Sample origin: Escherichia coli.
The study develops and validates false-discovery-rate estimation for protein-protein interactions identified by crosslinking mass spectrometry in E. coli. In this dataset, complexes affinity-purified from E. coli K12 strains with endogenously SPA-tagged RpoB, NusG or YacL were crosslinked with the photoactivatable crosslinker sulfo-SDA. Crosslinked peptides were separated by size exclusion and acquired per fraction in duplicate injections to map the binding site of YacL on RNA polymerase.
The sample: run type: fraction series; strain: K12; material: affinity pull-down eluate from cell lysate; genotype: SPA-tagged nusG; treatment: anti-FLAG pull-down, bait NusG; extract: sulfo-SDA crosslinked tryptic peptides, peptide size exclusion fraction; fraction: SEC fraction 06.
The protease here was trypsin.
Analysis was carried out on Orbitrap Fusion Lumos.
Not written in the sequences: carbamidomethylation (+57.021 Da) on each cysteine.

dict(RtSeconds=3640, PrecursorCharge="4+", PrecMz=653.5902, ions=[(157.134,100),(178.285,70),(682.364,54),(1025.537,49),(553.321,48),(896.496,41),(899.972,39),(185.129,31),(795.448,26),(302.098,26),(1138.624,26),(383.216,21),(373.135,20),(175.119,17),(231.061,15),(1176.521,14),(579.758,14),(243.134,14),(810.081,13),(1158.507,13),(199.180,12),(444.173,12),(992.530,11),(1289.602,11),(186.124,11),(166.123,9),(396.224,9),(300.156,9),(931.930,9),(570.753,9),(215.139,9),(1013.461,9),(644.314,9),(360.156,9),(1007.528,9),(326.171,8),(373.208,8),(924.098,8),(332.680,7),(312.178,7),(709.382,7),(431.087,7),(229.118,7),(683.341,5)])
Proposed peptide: AIDDAAAGKPFDTSLLETLEGLAHR, 0.99
Modified residues: none | Elemental formula: C114H183N31O39 | Calculated monoisotopic mass: 2610.3289 Da | Precursor mass error: +1.1 ppm | Intensity explained: 71% | Bond coverage: 14 of 24 | Protein's organism: Escherichia coli | Observed mass: 2610.332 Da | Order not shown by the fragments: A1-I2, D4-A5, G8-K9, P10-L15, G21-L22
Fragment annotation: 157.134 = a2; 175.119 = y1; 185.129 = b2; 186.124 = int(GK); 215.139 = int(TL); 229.118 = int(ID); 231.061 = int(DD); 243.134 = int(LE); 300.156 = b3; 302.098 = int(DDA); 312.178 = y2; 332.680 = y6-H2O++; 360.156 = int(PFD); 373.135 = int(DDAA); 383.216 = y3; 553.321 = y5; 682.364 = y6; 709.382 = y20+++; 795.448 = y7; 896.496 = y8; 899.972 = y16++; 992.530 = y18++; 1007.528 = y9-H2O; 1025.537 = y9; 1138.624 = y10